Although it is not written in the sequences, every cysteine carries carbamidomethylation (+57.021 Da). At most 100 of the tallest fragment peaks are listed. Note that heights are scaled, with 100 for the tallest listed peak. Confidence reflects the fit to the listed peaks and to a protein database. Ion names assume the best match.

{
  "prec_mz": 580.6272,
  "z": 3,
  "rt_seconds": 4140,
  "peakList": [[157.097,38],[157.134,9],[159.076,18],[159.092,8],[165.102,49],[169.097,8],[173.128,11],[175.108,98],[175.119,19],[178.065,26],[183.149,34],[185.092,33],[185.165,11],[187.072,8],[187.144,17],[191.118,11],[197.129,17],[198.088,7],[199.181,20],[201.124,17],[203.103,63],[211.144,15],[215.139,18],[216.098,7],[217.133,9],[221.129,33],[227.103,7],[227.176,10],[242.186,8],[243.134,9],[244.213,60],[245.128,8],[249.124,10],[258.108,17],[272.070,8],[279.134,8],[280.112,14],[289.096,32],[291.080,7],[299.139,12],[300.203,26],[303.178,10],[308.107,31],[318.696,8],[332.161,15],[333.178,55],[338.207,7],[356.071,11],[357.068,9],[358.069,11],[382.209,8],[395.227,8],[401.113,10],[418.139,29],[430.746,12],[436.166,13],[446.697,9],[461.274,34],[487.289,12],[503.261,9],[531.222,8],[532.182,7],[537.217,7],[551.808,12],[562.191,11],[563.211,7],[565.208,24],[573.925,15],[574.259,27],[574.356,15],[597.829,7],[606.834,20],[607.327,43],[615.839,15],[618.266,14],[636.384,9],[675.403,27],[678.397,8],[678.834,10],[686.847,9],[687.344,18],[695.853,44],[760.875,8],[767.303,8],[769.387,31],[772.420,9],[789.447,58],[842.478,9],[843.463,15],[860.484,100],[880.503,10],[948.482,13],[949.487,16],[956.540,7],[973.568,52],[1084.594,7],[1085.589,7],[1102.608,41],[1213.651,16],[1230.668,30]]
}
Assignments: 159.076 [internal-GE-CO]; 175.108 [a2]; 185.092 [b2-H2O]; 187.072 [internal-GE]; 187.144 [internal-TL-CO]; 197.129 [internal-TL-H2O]; 198.088 [internal-NT-H2O]; 203.103 [b2]; 215.139 [internal-TL]; 216.098 [internal-NT]; 221.129 [internal-TF-CO]; 242.186 [internal-LK]; 243.134 [internal-EI]; 249.124 [internal-TF]; 258.108 [internal-QE]; 280.112 [internal-FC-CO]; 289.096 [internal-CQ]; 308.107 [internal-FC]; 332.161 [b3-H2O]; 333.178 [y3]; 338.207 [y6²⁺]; 395.227 [y7²⁺]; 418.139 [internal-CQE]; 430.746 [y8²⁺]; 436.166 [internal-FCQ]; 461.274 [y4]; 487.289 [y9²⁺]; 531.222 [internal-CQEI]; 537.217 [internal-TFCQ]; 551.808 [y10²⁺]; 565.208 [internal-FCQE]; 574.356 [y5]; 606.834 [y11-H2O²⁺]; 607.327 [y11-NH3²⁺]; 615.839 [y11²⁺]; 675.403 [y6]; 686.847 [y12-H2O²⁺]; 687.344 [y12-NH3²⁺]; 695.853 [y12²⁺]; 760.875 [y13-NH3²⁺]; 767.303 [b6]; 769.387 [y13²⁺]; 772.420 [y7-NH3]; 789.447 [y7]; 842.478 [y8-H2O]; 843.463 [y8-NH3]; 860.484 [y8]; 956.540 [y9-NH3]; 973.568 [y9]; 1084.594 [y10-H2O]; 1085.589 [y10-NH3]; 1102.608 [y10]; 1213.651 [y11-NH3]; 1230.668 [y11]
Matches: {"TTFCQEIANTLKGEK": "confident, 99%"}
Modified residues: only the fixed ones
Elemental formula: C74H122N20O26S
Calculated mass: 1738.8560 Da
Explained intensity: 65%
Bond coverage: 11 of 14
Observed mass: 1738.860 Da

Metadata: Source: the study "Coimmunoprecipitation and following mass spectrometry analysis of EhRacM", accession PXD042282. The analysed material came from Entamoeba histolytica HM-1:IMSS. Conditions of this sample: strain: HM-1:IMSS; material: trophozoites; genotype: HA-EhRacM overexpression; treatment: DSP crosslinking; medium: BIS medium; extract: anti-HA co-immunoprecipitation eluate. Peptides were produced with trypsin as the protease. Instrument: Orbitrap Fusion Lumos.